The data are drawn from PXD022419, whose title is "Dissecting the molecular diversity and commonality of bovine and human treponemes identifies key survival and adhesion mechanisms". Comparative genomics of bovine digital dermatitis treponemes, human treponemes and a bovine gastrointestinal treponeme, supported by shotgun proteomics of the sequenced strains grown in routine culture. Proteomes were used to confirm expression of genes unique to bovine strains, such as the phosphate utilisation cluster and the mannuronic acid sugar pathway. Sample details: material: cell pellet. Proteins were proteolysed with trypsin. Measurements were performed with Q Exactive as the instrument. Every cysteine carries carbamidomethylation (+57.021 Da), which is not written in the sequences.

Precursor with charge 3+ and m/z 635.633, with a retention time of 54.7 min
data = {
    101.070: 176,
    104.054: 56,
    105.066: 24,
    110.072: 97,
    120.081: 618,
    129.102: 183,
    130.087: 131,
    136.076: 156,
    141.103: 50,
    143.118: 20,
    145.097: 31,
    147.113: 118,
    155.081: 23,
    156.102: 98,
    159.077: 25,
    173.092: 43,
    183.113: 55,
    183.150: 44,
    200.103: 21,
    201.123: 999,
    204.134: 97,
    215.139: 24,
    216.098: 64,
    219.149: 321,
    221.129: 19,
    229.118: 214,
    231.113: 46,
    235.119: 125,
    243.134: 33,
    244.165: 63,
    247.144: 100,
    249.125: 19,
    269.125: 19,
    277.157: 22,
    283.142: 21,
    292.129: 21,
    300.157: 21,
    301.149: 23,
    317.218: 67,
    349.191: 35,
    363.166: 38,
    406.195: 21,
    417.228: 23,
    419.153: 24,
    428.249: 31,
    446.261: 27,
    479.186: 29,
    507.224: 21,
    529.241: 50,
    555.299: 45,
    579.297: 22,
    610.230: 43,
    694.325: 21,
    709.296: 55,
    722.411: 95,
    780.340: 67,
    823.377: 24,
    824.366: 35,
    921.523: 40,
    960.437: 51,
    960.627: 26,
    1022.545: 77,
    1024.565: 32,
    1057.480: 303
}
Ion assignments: a2 at 201.123; y9 at 1057.480; b2 at 229.118; y1-H2O at 129.102; imm(Q) at 101.070; imm(Y) at 136.076; y1-NH3 at 130.087; internal PH at 235.119; y1 at 147.113; imm(H) at 110.072; internal SQ at 216.098; imm(M) at 104.054; internal PHEDMV at 709.296; y8 at 960.437; y9(2+) at 529.241; internal PHEDM at 610.230; y3 at 349.191; internal PHED at 479.186; internal AS at 159.077; y7 at 823.377; y5 at 579.297; b3 at 300.157; y6 at 694.325; internal QY at 292.129
Possible identities:
* DIASQYGIPHEDMVAMK - near certain
Formula: C82H129N21O27S2
Share of listed intensity explained: 55%
Cleavages seen: 9 of 16
Measured neutral mass: 1903.877 Da
Order taken from the database: D1-I2, S4-I8, M13-V14, A15-M16